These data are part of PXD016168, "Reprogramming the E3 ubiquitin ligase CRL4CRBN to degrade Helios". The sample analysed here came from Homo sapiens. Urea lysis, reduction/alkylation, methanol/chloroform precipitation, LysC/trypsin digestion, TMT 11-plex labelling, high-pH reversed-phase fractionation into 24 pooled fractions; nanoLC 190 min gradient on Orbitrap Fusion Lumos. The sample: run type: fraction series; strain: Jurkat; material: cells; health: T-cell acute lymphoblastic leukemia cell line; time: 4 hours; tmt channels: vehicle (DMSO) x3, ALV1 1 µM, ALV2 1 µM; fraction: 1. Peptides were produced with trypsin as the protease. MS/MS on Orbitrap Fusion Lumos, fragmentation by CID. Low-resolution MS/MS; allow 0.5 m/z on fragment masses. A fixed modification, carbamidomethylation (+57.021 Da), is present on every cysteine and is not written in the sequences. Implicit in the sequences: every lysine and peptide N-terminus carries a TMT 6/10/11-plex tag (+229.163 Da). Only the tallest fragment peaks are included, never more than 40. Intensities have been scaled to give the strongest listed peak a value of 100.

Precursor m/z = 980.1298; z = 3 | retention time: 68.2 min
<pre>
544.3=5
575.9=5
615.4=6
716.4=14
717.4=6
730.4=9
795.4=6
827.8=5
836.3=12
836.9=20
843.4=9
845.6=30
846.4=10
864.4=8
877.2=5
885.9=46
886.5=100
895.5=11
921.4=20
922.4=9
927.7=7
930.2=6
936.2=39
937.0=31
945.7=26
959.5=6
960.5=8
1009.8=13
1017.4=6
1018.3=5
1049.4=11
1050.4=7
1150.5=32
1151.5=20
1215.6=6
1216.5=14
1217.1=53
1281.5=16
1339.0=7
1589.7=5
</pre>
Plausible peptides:
* GGTVADLDEQDEETVTAGGKEDED (confidence 0.99)
Elemental formula: C114[13C]8H194N28[15N]2O53; Mass error: +2.0 ppm; Matched intensity: 53%; Protein's organism: Homo sapiens; Neutral mass: 2937.368 Da; Specificity: one end was not made by the enzyme
Fragment assignments:
<pre>
544.3=5 "b4"
575.9=5 "y9^2+"
615.4=6 "b5"
716.4=14 "n/a"
717.4=6 "n/a"
730.4=9 "b6 or b12^2+"
795.4=6 "n/a"
827.8=5 "n/a"
836.3=12 "b14-H2O^2+"
836.9=20 "n/a"
843.4=9 "b7"
845.6=30 "b14^2+"
846.4=10 "n/a"
864.4=8 "y5"
877.2=5 "n/a"
885.9=46 "b15-H2O^2+"
886.5=100 "n/a"
895.5=11 "n/a"
921.4=20 "y6"
922.4=9 "y6 iso1"
927.7=7 "n/a"
930.2=6 "n/a"
936.2=39 "n/a"
937.0=31 "n/a"
945.7=26 "b16^2+"
959.5=6 "n/a"
960.5=8 "y7-H2O"
1009.8=13 "b18^2+"
1017.4=6 "n/a"
1018.3=5 "n/a"
1049.4=11 "y8"
1050.4=7 "y8 iso1"
1150.5=32 "y9"
1151.5=20 "y9 iso1"
1215.6=6 "b10"
1216.5=14 "n/a"
1217.1=53 "b20^2+"
1281.5=16 "b21^2+"
1339.0=7 "n/a"
1589.7=5 "n/a"
</pre>